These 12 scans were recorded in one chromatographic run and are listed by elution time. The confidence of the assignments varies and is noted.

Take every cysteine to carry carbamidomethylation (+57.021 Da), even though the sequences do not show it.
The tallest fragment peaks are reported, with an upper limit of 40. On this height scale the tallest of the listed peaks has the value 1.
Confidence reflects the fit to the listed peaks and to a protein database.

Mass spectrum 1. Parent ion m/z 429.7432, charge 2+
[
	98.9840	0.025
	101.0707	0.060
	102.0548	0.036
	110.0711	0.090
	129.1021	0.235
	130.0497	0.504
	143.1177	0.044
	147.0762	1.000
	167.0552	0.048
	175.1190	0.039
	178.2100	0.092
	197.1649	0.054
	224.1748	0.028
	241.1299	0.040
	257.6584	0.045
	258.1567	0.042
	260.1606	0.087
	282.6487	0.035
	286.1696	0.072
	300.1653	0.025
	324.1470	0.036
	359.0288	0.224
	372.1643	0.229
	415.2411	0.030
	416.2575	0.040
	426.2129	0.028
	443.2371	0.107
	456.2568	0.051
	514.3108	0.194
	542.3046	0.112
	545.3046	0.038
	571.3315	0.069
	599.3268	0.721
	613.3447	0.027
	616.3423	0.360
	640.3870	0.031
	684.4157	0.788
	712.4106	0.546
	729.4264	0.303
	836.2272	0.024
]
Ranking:
* TRGQVGLQ (98%)
Peak labels:
y1: 147.08
a7: 684.42
b6: 599.33
b7: 712.41
y1-NH3: 130.05
a5: 514.31
b5: 542.30
b4: 443.24
y2: 260.16
a6: 571.33
imm. Q: 101.07
b2: 258.16
b2-NH3: 241.13
a4: 415.24
b4-NH3: 426.21
b6++: 300.17

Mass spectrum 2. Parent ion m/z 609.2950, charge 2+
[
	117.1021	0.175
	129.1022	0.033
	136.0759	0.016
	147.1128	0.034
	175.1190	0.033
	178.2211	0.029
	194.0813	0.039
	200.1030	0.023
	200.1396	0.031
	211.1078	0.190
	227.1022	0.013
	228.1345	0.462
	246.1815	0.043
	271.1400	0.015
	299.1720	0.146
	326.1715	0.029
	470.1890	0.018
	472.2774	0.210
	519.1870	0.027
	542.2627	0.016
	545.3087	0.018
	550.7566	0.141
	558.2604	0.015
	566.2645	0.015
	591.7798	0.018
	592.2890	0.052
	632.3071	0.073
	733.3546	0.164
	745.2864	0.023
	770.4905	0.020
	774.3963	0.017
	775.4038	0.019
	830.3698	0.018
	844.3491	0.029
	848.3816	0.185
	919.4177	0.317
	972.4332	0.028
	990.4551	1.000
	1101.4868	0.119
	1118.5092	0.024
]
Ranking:
* VQAADTCPEVK (99%)
Peak labels:
y9: 990.46
b2: 228.13
y8: 919.42
y4: 472.28
b2-NH3: 211.11
y7: 848.38
y6: 733.35
b3: 299.17
y10-H2O++: 550.76
y10-NH3: 1101.49
y5: 632.31
y2: 246.18
y1: 147.11
y1-H2O: 129.10
a2: 200.14
internal PEV: 326.17
y10: 1118.51
internal QA: 200.10
y7-H2O: 830.37
internal QAA: 271.14
internal PE: 227.10

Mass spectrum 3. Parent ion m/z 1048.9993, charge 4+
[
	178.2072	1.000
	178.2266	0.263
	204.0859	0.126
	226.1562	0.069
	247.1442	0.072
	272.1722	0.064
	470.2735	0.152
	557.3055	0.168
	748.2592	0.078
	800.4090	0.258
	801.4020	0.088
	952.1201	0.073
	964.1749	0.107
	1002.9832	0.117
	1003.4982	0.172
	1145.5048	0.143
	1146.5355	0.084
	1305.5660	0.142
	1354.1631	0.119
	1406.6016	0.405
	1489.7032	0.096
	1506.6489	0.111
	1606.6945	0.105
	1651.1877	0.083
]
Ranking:
* KFVQGNTVEVSCHPGYSLPKEQTTVTCTEN(deam)GWSPTPR (85%)
* something unlisted (15%)
Peak labels:
y12: 1406.60
y7: 800.41
y5: 557.31
y4: 470.27
y11: 1305.57
y14: 1606.69
y2: 272.17

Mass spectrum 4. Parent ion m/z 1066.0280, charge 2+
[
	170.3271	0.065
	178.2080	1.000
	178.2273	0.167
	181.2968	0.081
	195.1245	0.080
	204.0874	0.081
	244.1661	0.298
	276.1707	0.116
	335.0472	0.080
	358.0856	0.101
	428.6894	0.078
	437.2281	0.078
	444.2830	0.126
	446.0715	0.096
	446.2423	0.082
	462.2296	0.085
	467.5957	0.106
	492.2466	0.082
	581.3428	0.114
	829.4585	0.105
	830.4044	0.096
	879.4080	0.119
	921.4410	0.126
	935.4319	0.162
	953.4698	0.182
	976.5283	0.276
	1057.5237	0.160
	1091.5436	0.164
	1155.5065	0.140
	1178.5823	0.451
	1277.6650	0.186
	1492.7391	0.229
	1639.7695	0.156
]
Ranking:
* FKSEFSQVSN(deam)FFTHSLPK (98%)
Peak labels:
y10: 1178.58
y2: 244.17
y8: 976.53
y13: 1492.74
y11: 1277.67
b8: 953.47
y9: 1091.54
prec-NH3++: 1057.52
y4: 444.28
b2: 276.17
y5: 581.34
y7: 829.46
b4: 492.25

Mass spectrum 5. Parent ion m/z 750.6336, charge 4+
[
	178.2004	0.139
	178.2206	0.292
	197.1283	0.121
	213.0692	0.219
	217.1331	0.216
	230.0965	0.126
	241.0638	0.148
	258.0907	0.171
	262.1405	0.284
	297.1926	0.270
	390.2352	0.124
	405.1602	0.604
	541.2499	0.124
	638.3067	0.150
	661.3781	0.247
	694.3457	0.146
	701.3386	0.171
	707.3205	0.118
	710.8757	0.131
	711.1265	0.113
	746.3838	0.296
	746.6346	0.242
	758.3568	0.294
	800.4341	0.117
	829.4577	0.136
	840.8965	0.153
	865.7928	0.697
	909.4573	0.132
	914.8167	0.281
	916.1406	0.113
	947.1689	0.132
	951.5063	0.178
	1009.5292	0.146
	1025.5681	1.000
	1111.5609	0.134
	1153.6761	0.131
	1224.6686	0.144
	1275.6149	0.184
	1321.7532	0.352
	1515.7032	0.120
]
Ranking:
* CPFPLRPDN(deam)GFVNYPAKPVLYYKDK (80%)
* CPFPLRPDNGFVN(deam)YPAKPVLYYKDK (10%)
Peak labels (top candidate):
y8: 1025.57
y22+++: 865.79
b3: 405.16
y11: 1321.75
prec-NH3++++: 746.38
b13++: 758.36
y2: 262.14
y23+++: 914.82
internal PAK: 297.19
y11++: 661.38
prec-NH3++++ iso1: 746.63
y16++: 951.51
b12++: 701.34
b2: 258.09
y24+++: 947.17
a2: 230.10
y3: 390.24
internal PV: 197.13
b13: 1515.70

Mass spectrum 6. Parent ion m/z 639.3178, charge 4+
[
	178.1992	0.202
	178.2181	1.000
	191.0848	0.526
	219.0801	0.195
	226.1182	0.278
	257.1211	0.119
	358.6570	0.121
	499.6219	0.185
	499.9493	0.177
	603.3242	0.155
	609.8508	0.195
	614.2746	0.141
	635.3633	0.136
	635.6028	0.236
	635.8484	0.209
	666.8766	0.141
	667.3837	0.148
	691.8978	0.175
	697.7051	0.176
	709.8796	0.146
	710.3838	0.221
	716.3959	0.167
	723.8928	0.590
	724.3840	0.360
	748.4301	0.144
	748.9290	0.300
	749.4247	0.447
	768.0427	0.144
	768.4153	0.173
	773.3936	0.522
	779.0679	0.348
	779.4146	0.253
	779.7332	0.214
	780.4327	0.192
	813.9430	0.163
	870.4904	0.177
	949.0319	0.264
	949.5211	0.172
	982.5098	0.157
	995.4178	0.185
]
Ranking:
* SMEDKGMTNINDGLLRGISM(ox)LNK via the M+1 peak (60%)
* something unlisted (40%)
Peak labels:
y13++: 723.89
a2: 191.08
y14-CH4SO++ iso2: 749.42
y21+++: 779.07
y14-CH4SO++ iso1: 748.93
b2: 219.08
y14++: 780.43
y19+++: 697.71
y13-CH4SO++: 691.90
y12++ iso1: 667.38
y14-CH4SO++: 748.43
y12++: 666.88

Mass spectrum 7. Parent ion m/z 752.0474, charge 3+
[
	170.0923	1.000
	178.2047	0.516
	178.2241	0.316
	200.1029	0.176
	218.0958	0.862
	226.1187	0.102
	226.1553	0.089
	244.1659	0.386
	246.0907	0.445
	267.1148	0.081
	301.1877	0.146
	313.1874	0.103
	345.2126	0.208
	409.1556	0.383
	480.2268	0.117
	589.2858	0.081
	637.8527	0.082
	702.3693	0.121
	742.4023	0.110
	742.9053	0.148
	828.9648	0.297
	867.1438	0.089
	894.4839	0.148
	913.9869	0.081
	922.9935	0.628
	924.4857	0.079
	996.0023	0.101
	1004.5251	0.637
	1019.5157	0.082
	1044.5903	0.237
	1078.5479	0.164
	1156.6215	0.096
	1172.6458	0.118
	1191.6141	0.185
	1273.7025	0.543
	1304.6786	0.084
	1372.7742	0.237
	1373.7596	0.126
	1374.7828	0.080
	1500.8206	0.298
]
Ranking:
* NMYGMGVQVTQTLKLEDTPK via the M+1 peak (99%)
Peak labels:
a2: 218.10
y18++: 1004.53
y17++: 922.99
y11: 1273.70
b2: 246.09
y2: 244.17
b3: 409.16
y13: 1500.82
y15++: 828.96
y9: 1044.59
y12: 1372.77
y3: 345.21
y13-NH3++ iso1: 742.91
y16++: 894.48
y6: 702.37
y10: 1172.65
y13-NH3++: 742.40
y18-NH3++: 996.00
y2-H2O: 226.16
y17-H2O++: 913.99
y5: 589.29

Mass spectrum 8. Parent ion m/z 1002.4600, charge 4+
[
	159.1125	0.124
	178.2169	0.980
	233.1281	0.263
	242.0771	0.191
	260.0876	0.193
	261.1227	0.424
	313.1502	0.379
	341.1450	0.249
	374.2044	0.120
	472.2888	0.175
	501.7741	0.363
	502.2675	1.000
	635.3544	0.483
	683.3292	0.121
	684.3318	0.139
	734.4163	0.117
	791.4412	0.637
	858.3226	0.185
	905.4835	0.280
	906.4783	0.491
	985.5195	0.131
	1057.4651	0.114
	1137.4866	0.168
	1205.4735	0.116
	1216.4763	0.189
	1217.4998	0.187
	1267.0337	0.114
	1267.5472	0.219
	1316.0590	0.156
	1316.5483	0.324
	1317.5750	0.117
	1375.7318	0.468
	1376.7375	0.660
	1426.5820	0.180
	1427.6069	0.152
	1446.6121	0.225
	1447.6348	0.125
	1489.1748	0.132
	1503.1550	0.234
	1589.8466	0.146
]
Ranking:
* GDSVCTESGWHPLPSCEEKTCNVPYIPNGVYSPLR via the M+1 peak (75%)
* GDSVCTESGWHPLPSCEEKTCN(deam)VPYIPNGVYSPLR (15%)
Peak labels (top candidate):
y12 iso1: 1376.74
y7: 791.44
y5: 635.35
y12: 1375.73
y9++: 501.77
y8: 905.48
b4-H2O: 341.15
b3: 260.09
b3-H2O: 242.08
b11: 1216.48
b13: 1426.58
y4: 472.29
b23++: 1316.06
y9-NH3: 985.52
internal PYI: 374.20
y6: 734.42

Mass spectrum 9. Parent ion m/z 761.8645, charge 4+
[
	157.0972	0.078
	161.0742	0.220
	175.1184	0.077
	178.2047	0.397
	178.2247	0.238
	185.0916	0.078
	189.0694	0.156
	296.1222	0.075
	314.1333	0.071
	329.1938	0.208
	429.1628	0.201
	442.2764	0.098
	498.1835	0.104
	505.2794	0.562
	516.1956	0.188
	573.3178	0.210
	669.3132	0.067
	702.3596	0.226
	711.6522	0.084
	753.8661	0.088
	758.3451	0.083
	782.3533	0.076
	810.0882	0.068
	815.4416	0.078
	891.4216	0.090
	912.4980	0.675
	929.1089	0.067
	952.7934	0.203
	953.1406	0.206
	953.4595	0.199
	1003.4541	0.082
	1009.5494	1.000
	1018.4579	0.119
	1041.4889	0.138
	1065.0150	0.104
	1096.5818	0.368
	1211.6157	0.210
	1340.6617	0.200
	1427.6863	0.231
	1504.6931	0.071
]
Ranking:
* GMADQDGLKPIIDKPSEDSPPLEMLGPR with a calcium ion in place of two protons (+37.947 Da) (unlocalised) (90%)
Peak labels:
y9: 1009.55
y8: 912.50
y9++: 505.28
y10: 1096.58
y13: 1427.69
y6: 702.36
a2: 161.07
y5: 573.32
y11: 1211.62
y3: 329.19
y26+++: 952.79
internal PSED: 429.16
y12: 1340.66
internal PSEDS: 516.20
b2: 189.07
b19++: 1018.46
y19++: 1065.02
y4: 442.28
y14-H2O++: 753.87
b20+++: 711.65
internal PS: 185.09
internal PS-CO: 157.10
y7: 815.44
y1: 175.12
internal PSE-H2O: 296.12
internal PSE: 314.13
y25+++: 929.11

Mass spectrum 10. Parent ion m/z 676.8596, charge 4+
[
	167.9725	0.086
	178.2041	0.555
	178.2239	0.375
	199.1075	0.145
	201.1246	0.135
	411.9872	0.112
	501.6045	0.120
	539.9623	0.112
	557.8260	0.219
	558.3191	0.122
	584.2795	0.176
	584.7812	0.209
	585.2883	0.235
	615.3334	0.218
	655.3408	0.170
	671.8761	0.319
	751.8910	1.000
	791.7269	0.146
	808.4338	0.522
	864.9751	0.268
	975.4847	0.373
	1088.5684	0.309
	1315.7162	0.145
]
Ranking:
* DLKLNDFELLCLDGTRKPVTEAR via the M+1 peak (90%)
Peak labels:
y13++: 751.89
y14++: 808.43
b8: 975.48
y12++: 671.88
b9: 1088.57
y15++: 864.98
y10++: 557.83
y11++: 615.33
y6-NH3: 655.34
a2: 201.12

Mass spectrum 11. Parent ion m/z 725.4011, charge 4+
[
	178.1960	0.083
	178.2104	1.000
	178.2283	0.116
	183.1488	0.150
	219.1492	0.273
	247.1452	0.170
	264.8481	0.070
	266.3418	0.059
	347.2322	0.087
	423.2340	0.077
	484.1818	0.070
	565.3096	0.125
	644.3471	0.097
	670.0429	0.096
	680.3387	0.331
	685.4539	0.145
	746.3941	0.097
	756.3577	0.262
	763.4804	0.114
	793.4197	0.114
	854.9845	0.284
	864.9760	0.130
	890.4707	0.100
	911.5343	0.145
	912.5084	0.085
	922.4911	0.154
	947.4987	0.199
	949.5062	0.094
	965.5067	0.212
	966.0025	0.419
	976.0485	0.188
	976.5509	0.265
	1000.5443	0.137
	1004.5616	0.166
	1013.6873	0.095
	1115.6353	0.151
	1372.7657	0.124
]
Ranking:
* AVRPGYPKLIRDVWGIEGPIDAAFTR via the M+1 peak (90%)
Peak labels:
y6: 680.34
b15++: 854.98
b17++ iso1: 976.55
y9: 947.50
b17++: 976.05
b18++: 1004.56
b16++: 911.53
y5: 565.31
y7: 793.42
y8: 890.47
b6: 644.35
b18+++: 670.04
y17-H2O++: 949.51
y3: 423.23

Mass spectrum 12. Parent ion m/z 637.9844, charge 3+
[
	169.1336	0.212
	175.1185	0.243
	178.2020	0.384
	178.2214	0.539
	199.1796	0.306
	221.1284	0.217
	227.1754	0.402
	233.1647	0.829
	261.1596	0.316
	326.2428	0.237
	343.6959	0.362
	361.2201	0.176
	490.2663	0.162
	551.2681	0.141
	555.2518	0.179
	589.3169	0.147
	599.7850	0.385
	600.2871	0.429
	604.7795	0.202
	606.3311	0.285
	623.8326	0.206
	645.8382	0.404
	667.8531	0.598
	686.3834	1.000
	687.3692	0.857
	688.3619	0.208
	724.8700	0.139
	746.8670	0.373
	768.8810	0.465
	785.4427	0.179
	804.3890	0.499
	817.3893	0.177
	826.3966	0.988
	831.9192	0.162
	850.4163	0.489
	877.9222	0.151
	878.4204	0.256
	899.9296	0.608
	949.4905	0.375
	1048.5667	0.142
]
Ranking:
* LFDSDPITVTVPVEVSR, carrying a calcium ion in place of two protons (+37.947 Da) at an undetermined site (90%)
Peak labels:
y6: 686.38
y15++: 826.40
a2: 233.16
y16++: 899.93
y14++: 768.88
y16+++: 600.29
y6++: 343.70
b2: 261.16
y1: 175.12
y7: 785.44
y15-H2O++: 817.39
y3: 361.22
y4: 490.27
y15+++: 551.27

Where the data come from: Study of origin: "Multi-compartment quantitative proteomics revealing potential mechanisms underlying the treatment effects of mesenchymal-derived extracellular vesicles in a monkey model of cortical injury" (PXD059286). Derived from Macaca mulatta. Experimental condition: material: depleted plasma; health: cortical injury of primary motor cortex; time: 14 days after injury (before second infusion). The protease here was trypsin. MS/MS on Orbitrap Fusion Lumos, fragmentation by HCD.